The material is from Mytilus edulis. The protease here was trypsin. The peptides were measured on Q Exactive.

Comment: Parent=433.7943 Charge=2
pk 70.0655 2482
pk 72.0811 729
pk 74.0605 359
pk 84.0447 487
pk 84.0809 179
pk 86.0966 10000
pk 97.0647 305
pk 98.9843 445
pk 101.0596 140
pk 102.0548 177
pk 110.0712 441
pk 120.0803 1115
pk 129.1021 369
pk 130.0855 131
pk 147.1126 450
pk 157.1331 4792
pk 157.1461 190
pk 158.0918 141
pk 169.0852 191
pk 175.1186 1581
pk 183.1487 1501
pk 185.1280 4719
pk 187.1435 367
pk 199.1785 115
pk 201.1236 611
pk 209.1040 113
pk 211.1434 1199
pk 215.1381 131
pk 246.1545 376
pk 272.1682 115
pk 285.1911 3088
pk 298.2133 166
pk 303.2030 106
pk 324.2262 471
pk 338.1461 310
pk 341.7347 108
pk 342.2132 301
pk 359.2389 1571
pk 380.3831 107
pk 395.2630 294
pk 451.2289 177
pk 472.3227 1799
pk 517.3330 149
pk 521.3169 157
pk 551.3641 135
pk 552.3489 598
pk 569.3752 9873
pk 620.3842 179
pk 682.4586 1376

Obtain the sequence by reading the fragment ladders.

A neutral mass of 865.574 Da follows from the precursor at m/z 433.7943 with charge 2+.

y ladder, read from the C-terminal end, beginning with water plus a proton (19.018):
y1 175.1186: +156.1008 = R
y2 246.1545: +71.0359 = A
y3 359.2389: +113.0844 = L/I
y4 472.3227: +113.0838 = L/I
y5 569.3752: +97.0525 = P
y6 682.4586: +113.0834 = L/I
Taking the last y ion from MH+ leaves 184.12 = a gap that could be A + L/I

In the b series, reading runs from the N-terminus and begins at a proton (1.007):
b2 185.1280: +184.1207 = a gap that could be A + L/I
b3 298.2133: +113.0853 = L/I
b4 395.2630: +97.0497 = P

Putting the steps together: [gap 184.1207]LPLLAR. This is not a full sequence. Any L could be I.

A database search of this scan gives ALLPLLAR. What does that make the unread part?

Gap 184.1207 -> AL (184.121)
Its calculated mass is 865.575 Da, and the precursor gives 865.574.

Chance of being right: 0.99
Peak annotations: 70.07 P immonium; 86.10 L/I immonium; 157.13 a2; 158.09 y1-17; 175.12 y1; 183.15 internal LP-28; 185.13 b2; 211.14 internal LP; 246.15 y2; 285.19 y5^2; 298.21 b3; 324.23 internal LLP; 341.73 y6^2; 342.21 y3-17; 359.24 y3; 395.26 b4; 472.32 y4; 552.35 y5-17; 569.38 y5; 682.46 y6